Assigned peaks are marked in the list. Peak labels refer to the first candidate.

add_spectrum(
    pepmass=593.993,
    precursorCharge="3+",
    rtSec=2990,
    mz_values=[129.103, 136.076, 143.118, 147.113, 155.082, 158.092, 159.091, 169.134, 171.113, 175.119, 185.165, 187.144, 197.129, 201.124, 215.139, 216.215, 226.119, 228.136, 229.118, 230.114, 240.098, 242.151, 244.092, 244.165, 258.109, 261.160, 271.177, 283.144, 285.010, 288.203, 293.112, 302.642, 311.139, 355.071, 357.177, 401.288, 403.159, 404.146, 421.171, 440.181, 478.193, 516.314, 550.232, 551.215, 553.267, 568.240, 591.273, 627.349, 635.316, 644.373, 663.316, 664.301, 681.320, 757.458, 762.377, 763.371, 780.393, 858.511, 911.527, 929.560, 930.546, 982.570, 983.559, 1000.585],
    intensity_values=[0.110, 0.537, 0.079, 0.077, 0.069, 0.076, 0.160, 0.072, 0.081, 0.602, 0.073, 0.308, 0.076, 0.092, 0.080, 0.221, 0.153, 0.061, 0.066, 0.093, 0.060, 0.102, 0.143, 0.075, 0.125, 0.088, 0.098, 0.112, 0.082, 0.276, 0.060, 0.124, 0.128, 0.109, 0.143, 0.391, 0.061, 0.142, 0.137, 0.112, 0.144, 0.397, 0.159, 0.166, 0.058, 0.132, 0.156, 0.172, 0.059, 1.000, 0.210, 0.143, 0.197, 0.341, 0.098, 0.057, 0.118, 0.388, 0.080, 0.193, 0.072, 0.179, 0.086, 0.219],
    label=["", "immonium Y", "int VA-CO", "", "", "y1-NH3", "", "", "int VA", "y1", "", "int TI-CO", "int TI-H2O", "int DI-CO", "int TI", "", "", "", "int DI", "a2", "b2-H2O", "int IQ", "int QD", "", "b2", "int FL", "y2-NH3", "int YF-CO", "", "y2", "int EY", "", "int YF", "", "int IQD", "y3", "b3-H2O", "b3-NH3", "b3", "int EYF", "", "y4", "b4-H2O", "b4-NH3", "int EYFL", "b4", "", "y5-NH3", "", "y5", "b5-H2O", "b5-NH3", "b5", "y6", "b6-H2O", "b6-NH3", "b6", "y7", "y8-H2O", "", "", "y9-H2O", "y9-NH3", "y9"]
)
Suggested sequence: QEYFLVAATIQDIIR
Match probability: 50%
Other contenders: QEYFLVAATLQDIIR - 50%
Mass alone cannot separate the I and L versions.
Neutral mass: 1778.957 Da

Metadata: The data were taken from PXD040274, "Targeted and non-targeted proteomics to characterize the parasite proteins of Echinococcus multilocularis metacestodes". Material from Echinococcus multilocularis was analysed. Recorded for this sample: material: metacestode vesicle tissue; method: nanoLC C18, Q Exactive, data-dependent label-free. Digested with trypsin. Dissociation method: HCD.